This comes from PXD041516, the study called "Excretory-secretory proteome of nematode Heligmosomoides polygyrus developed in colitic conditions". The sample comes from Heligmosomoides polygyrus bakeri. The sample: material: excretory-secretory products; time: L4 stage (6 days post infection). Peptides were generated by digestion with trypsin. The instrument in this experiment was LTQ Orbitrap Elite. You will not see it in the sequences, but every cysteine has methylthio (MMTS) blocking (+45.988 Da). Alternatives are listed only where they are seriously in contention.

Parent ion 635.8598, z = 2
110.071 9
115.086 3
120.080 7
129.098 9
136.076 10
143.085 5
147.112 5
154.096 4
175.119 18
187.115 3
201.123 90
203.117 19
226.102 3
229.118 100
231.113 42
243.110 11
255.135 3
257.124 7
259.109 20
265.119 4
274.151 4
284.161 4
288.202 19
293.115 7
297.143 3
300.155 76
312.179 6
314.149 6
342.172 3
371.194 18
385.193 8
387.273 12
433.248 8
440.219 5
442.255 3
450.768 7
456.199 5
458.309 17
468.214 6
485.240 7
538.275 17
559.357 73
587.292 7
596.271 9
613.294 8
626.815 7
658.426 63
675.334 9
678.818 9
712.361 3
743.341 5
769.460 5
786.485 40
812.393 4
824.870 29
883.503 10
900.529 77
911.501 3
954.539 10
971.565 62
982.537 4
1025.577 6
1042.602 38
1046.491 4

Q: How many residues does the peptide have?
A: Length: 12 residues.

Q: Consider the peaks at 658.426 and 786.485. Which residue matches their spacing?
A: The spacing comes out at 128.059. That corresponds to glutamine (Q), residue mass 128.059.

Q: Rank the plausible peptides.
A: DLAANQVTAVLR
Conf.: 0.99

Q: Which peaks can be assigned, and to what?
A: 175.119 y_1, 288.202 y_2, 387.273 y_3, 458.309 y_4, 559.357 y_5, 658.426 y_6, 786.485 y_7, 900.529 y_8, 450.768 y_8++, 971.565 y_9, 1042.602 y_10, 229.118 b_2, 300.155 b_3, 371.194 b_4, 485.240 b_5, 613.294 b_6, 712.361 b_7, 769.460 y_7-NH3, 883.503 y_8-NH3, 442.255 y_8-NH3++, 954.539 y_9-NH3, 1025.577 y_10-NH3, 468.214 b_5-NH3, 596.271 b_6-NH3, 201.123 a_2, 243.110 internal NQ, 257.124 internal AAN, 314.149 internal ANQ

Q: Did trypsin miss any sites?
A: The peptide contains none.

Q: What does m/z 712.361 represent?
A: The signal at m/z 712.361 is annotated b_7: the first 7 residues (DLAANQV), charge 1+.